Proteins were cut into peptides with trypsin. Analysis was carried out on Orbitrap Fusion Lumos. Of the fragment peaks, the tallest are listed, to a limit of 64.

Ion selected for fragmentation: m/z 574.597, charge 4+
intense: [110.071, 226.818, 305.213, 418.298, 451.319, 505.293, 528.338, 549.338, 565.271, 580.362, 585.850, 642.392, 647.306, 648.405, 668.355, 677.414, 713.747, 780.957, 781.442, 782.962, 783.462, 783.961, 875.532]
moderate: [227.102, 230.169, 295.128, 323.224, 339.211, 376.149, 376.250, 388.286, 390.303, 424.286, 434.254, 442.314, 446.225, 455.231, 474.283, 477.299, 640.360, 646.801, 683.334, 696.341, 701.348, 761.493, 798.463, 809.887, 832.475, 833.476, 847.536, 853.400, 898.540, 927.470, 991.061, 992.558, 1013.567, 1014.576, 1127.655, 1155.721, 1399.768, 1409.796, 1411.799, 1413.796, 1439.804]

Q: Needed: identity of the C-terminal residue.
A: Residue: lysine (K).

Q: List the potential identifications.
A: (+304.21)-IMVLNHLDGDK(+304.21)K(+304.21), 99%

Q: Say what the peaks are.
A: 110.071 = imm. H, 305.213 = cleaved tag, 390.303 = a1, 418.298 = b1, 442.314 = y2++, 451.319 = y1, 474.283 = y7+++, 528.338 = y4++, 549.338 = b2, 585.850 = y5++, 640.360 = b9-H2O++, 642.392 = y6++, 648.405 = b3, 761.493 = b4, 847.536 = a5, 875.532 = b5

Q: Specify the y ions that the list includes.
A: y1, y2, y4, y5, y6 and y7.

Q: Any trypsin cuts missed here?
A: 1 in total, after K11.

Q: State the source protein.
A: DUF4423 domain-containing protein (Bd1905, Q6MLU9), residues 96 to 107.

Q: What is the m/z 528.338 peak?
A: The ion at m/z 528.338 is y4++, corresponding to the last 4 residues (GDKK), charge 2+.